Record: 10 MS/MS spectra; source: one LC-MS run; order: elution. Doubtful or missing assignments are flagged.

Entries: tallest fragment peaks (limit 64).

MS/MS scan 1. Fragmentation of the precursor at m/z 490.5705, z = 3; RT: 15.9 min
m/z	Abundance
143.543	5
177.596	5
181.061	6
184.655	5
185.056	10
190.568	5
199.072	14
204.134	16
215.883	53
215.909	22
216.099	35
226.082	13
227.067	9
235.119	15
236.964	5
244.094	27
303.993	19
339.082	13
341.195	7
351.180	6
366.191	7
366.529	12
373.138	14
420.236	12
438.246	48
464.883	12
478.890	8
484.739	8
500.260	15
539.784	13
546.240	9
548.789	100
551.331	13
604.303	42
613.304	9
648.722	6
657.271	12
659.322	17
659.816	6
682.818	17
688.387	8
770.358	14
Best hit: NEEPSSHHIPHGK picked at isotope +1, probability 99%
Identified fragments: [(548.789, "y10++"), (438.246, "y4+"), (604.303, "y11-H2O++"), (216.099, "a2+"), (244.094, "b2+"), (659.322, "int. PSSHHI"), (204.134, "y2+"), (235.119, "int. PH"), (500.260, "y9++"), (373.138, "b3+"), (226.082, "b2-H2O+"), (551.331, "y5+"), (539.784, "y10-H2O++"), (366.529, "y10+++ iso1"), (420.236, "y4-H2O+"), (546.240, "int. PSSHH"), (227.067, "b2-NH3+"), (613.304, "y11++"), (688.387, "y6+"), (366.191, "y10+++"), (341.195, "y3+")]

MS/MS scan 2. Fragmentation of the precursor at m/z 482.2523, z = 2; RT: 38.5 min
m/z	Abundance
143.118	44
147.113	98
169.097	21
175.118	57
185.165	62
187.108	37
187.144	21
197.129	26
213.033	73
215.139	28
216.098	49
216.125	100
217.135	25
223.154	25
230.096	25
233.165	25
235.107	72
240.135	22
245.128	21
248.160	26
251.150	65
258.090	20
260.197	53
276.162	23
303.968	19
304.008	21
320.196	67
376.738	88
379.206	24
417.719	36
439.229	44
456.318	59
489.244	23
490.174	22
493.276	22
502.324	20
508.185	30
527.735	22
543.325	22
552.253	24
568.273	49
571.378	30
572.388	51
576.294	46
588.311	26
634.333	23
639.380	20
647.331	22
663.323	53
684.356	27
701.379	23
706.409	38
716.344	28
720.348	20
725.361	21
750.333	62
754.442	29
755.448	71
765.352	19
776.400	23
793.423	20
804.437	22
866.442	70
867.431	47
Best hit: PC(cam)SYPVIK, probability 95%
Identified fragments: [(147.113, "y1+"), (866.442, "y7+"), (456.318, "y4+"), (260.197, "y2+"), (706.409, "y6+"), (508.185, "b4+"), (230.096, "a2+"), (490.174, "b4-H2O+"), (258.090, "b2+")]

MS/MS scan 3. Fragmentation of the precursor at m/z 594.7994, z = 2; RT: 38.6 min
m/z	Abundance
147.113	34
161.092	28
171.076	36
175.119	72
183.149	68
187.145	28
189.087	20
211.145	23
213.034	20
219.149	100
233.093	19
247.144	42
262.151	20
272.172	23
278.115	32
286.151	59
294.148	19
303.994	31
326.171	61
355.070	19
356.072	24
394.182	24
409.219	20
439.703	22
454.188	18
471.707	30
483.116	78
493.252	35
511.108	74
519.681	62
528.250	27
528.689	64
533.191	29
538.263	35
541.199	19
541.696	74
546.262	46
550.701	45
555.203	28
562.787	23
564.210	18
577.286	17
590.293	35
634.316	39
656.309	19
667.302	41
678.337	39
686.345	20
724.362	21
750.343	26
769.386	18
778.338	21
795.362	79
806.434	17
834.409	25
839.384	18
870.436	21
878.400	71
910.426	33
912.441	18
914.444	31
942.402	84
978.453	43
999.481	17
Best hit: PLDLAQGAEM(ox)K, probability 55%
Identified fragments: [(183.149, "a2+"), (326.171, "b3+"), (978.453, "y9+"), (678.337, "b7-NH3+"), (147.113, "y1+"), (750.343, "y7+"), (211.145, "b2+"), (686.345, "y7-CH4SO+"), (294.148, "y2+")]

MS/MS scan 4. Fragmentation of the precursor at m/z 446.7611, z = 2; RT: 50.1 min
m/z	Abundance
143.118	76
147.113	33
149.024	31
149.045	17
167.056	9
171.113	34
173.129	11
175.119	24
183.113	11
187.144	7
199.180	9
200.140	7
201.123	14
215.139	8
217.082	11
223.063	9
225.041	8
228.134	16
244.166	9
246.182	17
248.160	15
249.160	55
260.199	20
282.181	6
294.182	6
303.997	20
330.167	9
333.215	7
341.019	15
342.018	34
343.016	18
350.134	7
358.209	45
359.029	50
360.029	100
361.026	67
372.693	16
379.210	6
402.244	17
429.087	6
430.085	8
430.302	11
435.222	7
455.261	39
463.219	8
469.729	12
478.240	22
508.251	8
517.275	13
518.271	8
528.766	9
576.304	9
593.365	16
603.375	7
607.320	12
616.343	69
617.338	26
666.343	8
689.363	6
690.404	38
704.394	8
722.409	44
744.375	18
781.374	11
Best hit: AVEYGLIK, probability 98%
Identified fragments: [(143.118, "a2+"), (722.409, "y6+"), (171.113, "b2+"), (147.113, "y1+"), (260.199, "y2+"), (593.365, "y5+"), (430.302, "y4+"), (704.394, "y6-H2O+"), (463.219, "b4+"), (350.134, "int. EYG"), (435.222, "a4+")]

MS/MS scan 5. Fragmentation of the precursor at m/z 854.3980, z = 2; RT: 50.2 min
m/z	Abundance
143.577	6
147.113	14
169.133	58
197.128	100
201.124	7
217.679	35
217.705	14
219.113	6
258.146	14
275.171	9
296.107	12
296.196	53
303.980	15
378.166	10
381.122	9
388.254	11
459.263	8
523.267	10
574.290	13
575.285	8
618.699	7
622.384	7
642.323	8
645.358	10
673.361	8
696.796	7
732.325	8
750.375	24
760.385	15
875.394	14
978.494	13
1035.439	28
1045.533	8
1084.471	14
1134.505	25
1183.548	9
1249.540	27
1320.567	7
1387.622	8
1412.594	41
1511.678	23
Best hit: PVVYDVC(cam)DDQEIQK, probability 99%
Identified fragments: [(197.128, "b2+"), (169.133, "a2+"), (296.196, "b3+"), (1412.594, "y11+"), (1035.439, "y8+"), (1249.540, "y10+"), (1134.505, "y9+"), (1511.678, "y12+"), (760.385, "y6+"), (875.394, "y7+"), (147.113, "y1+"), (258.146, "y2-NH3+"), (574.290, "b5+"), (388.254, "y3+"), (645.358, "y5+"), (378.166, "int. VYD"), (275.171, "y2+"), (673.361, "b6+"), (459.263, "b4+"), (1320.567, "b11+")]

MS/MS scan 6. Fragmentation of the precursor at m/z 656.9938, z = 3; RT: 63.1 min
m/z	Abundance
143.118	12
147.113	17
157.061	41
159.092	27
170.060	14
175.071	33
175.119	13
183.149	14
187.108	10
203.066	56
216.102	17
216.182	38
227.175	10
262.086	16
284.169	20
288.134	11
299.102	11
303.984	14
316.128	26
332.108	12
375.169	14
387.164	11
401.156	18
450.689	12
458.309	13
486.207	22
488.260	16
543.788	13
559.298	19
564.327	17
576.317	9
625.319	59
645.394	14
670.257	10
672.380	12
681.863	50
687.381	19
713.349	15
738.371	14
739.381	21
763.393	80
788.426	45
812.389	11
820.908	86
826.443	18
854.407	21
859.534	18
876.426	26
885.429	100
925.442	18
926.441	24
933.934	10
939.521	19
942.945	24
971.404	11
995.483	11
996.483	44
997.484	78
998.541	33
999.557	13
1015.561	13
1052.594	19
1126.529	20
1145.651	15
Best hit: PSSM(ox)NHMVAPITGGDIGIR, probability 65%; PSSMNHM(ox)VAPITGGDIGIR, probability 10%; P(ox)SSMNHMVAPITGGDIGIR, probability 10%
Identified fragments for the first candidate: [(788.426, "y8+"), (486.207, "b9++"), (687.381, "y7+"), (401.156, "b7++"), (458.309, "y4+"), (175.119, "y1+"), (450.689, "b8++"), (971.404, "b9+"), (670.257, "b6+")]

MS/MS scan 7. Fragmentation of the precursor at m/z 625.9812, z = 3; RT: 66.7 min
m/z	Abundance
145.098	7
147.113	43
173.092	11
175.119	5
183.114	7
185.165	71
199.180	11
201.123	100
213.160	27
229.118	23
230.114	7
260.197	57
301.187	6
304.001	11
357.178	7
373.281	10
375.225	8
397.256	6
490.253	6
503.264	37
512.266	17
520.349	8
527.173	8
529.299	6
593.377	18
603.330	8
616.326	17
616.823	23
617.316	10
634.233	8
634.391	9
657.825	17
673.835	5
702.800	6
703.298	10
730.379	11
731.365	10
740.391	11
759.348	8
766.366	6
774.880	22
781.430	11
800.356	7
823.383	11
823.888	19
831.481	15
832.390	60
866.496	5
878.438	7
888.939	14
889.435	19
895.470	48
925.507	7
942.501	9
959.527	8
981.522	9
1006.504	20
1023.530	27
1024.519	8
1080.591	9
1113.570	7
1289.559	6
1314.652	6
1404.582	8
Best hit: VLDSFSNGMK(cam)HLDDLK, probability 90%
Identified fragments: [(201.123, "int. LD-CO"), (185.165, "a2+"), (832.390, "y14++"), (260.197, "y2+"), (147.113, "y1+"), (213.160, "b2+"), (229.118, "int. LD"), (774.880, "y13++"), (889.435, "y15++ iso1"), (823.888, "y14-NH3++"), (657.825, "y11++"), (888.939, "y15++"), (740.391, "y6+"), (823.383, "y14-H2O++"), (731.365, "y12++"), (375.225, "y3+"), (603.330, "y5+"), (800.356, "b14-NH3++"), (925.507, "y7+"), (1113.570, "y9+"), (1314.652, "y11+"), (766.366, "y13-NH3++"), (490.253, "y4+")]

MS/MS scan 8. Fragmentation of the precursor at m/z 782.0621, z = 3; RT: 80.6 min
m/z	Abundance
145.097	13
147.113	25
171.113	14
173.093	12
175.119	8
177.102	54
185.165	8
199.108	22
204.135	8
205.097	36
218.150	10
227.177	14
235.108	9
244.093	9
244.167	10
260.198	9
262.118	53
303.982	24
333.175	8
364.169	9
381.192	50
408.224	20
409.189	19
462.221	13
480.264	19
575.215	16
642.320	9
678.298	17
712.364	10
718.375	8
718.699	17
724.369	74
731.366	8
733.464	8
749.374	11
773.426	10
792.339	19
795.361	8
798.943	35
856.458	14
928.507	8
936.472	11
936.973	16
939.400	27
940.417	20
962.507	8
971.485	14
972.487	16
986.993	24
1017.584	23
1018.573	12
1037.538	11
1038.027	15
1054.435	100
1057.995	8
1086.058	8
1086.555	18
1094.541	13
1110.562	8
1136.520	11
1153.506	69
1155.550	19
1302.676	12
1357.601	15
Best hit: ATPTTC(cam)DPTQVDHSVLLVGFGK picked at isotope +1, probability 90%
Identified fragments: [(724.369, "y20+++"), (798.943, "y15++"), (147.113, "y1+"), (986.993, "y18++"), (408.224, "y4+"), (1086.555, "y20++ iso1"), (936.973, "y17++ iso1"), (856.458, "y16++"), (145.097, "a2+"), (173.093, "b2+"), (936.472, "y17++"), (733.464, "y7+"), (204.135, "y2+"), (1086.058, "y20++")]

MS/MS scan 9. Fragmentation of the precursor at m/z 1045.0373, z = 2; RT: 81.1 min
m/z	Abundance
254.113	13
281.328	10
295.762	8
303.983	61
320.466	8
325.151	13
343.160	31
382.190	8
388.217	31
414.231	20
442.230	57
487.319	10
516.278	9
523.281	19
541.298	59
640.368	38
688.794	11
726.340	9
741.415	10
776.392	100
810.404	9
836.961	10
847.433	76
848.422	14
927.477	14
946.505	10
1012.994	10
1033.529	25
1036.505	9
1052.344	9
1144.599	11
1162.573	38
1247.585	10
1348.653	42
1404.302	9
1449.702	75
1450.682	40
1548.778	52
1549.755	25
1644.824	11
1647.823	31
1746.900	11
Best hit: PSSAVVVTWESVAPYQGPSK, probability 99%
Identified fragments: [(776.392, "y7+"), (847.433, "y8+"), (1449.702, "y13+"), (541.298, "b6+"), (442.230, "b5+"), (1548.778, "y14+"), (1348.653, "y12+"), (640.368, "b7+"), (1162.573, "y11+"), (1647.823, "y15+"), (388.217, "y4+"), (343.160, "b4+"), (1033.529, "y10+"), (523.281, "b6-H2O+"), (254.113, "b3-H2O+"), (325.151, "b4-H2O+"), (1746.900, "y16+"), (741.415, "b8+"), (946.505, "y9+"), (516.278, "y5+")]

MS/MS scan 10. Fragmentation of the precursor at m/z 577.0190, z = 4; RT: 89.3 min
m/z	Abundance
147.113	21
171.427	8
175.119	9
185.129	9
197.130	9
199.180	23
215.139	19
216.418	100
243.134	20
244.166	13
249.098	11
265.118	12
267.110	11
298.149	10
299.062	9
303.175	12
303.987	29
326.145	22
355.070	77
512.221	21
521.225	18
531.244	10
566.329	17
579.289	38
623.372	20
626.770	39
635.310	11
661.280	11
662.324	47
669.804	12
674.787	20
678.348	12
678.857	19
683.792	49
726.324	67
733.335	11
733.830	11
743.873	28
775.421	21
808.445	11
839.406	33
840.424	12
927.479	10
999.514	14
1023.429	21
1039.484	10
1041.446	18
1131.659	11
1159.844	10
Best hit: EHDFFHLDPNNVIM(ox)FEQR picked at isotope +1, probability 99%
Identified fragments: [(726.324, "y5+"), (683.792, "b11++"), (662.324, "y5-CH4SO+"), (626.770, "b10++"), (579.289, "y4+"), (839.406, "y6+"), (326.145, "int. PNN"), (1023.429, "b8-H2O+"), (512.221, "b8-H2O++"), (674.787, "b11-H2O++"), (521.225, "b8++"), (1041.446, "b8+"), (303.175, "y2+"), (733.335, "b12++"), (249.098, "b2-H2O+"), (267.110, "b2+"), (175.119, "y1+")]

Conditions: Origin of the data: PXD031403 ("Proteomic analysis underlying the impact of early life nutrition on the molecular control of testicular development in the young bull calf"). organism=Bos taurus. Testis tissue homogenized, digested with PreOmics iST kit; label-free DDA on Q Exactive HF-X with M-Class UPLC, C18 column, 85 min gradient. Conditions of this sample: material: testes parenchyma. Protein cleavage by trypsin. The fragments were produced by HCD.